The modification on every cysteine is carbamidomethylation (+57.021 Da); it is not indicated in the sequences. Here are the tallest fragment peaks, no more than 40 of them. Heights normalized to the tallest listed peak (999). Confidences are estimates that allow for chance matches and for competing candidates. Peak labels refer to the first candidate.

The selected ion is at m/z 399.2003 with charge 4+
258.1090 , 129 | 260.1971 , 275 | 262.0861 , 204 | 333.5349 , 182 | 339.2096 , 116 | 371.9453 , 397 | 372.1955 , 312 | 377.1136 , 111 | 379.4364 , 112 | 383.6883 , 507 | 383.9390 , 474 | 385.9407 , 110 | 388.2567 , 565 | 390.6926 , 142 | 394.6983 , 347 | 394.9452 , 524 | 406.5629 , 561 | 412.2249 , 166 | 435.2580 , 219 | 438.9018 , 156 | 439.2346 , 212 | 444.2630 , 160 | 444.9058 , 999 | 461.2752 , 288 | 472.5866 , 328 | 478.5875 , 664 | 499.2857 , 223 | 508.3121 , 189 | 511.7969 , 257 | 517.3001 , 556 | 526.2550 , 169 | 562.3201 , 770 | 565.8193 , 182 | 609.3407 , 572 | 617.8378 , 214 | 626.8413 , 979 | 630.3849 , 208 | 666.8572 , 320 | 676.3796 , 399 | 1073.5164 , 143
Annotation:
| m/z | ion |
|---|---|
| 258.1090 | internal EGA |
| 260.1971 | y(2) |
| 262.0861 | b(2) |
| 339.2096 | y(9)³⁺ |
| 377.1136 | b(3) |
| 388.2567 | y(4) |
| 394.6983 | precursor-H2O⁴⁺ |
| 394.9452 | precursor-NH3⁴⁺ |
| 406.5629 | y(11)³⁺ |
| 435.2580 | y(8)-H2O²⁺ |
| 444.2630 | y(8)²⁺ |
| 444.9058 | y(12)³⁺ |
| 478.5875 | y(13)³⁺ |
| 499.2857 | y(5)-H2O |
| 508.3121 | y(9)²⁺ |
| 517.3001 | y(5) |
| 565.8193 | y(10)²⁺ |
| 609.3407 | y(11)²⁺ |
| 630.3849 | y(6) |
| 666.8572 | y(12)²⁺ |
Proposed sequence: CTDSDKEKIEGAIK
Chance of being right: 0.99
Alternatives: nothing close
Chemical formula: C65H112N18O26S | Precursor error: +0.3 ppm | Matched intensity: 53% | Cleavages seen: 10 of 13 | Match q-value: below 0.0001 | Protein: Lipoprotein (MXAN_1468, Q1DC98) | Order taken from the database: E7-K8, G11-A12, I13-K14

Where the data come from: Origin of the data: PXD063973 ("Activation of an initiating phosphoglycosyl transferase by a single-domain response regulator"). The biological material was derived from Myxococcus xanthus DK 1622. Experimental condition: strain: DK1622 background; material: cells. Digestion protease: trypsin. MS/MS on Orbitrap Exploris 480, fragmentation by HCD.